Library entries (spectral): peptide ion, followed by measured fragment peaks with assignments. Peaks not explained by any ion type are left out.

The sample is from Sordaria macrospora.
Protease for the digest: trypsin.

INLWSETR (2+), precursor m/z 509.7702
86.097 [100] immonium L/I
112.087 [1] immonium R-NH3
158.092 [1] y1-NH3
175.119 [9] y1
200.140 [15] a2
211.108 [12] b2-NH3
228.134 [70] b2
259.141 [2] y2-NH3
272.176 [3] internal LW-CO
276.167 [21] y2
300.170 [3] internal LW
341.218 [9] b3
405.209 [3] y3
414.211 [2] internal NLW
492.242 [52] y4
527.303 [1] b4
660.307 [2] y5-H2O
661.293 [2] y5-NH3
678.319 [57] y5
791.405 [45] y6
888.415 [4] y7-NH3
905.448 [21] y7
Confidence in the match: 99%

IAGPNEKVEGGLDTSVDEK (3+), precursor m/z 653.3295
147.113 [14] y1
155.082 [6] internal GP
157.134 [76] a2
185.129 [53] b2
212.103 [6] internal PN
242.150 [15] b3
258.144 [33] y2-H2O
276.155 [48] y2
341.147 [5] internal PNE
391.182 [33] y3
398.168 [15] internal GPNE
490.252 [21] y4
572.950 [14] y16^3
577.283 [43] y5
582.293 [5] b6
678.332 [70] y6
753.371 [6] y14^2
775.345 [14] y7-H2O
793.357 [100] y7
809.452 [7] b8
810.391 [15] y15^2
858.909 [27] y16^2
878.421 [15] y17-H2O^2
887.426 [83] y17^2
906.441 [7] y8
922.941 [84] y18^2
963.462 [16] y9
1020.479 [71] y10
1052.530 [9] b11
1131.514 [18] y11-H2O
1149.527 [51] y11
1230.587 [8] y12-H2O
1248.580 [49] y12
1376.675 [19] y13
Confidence in the match: 99%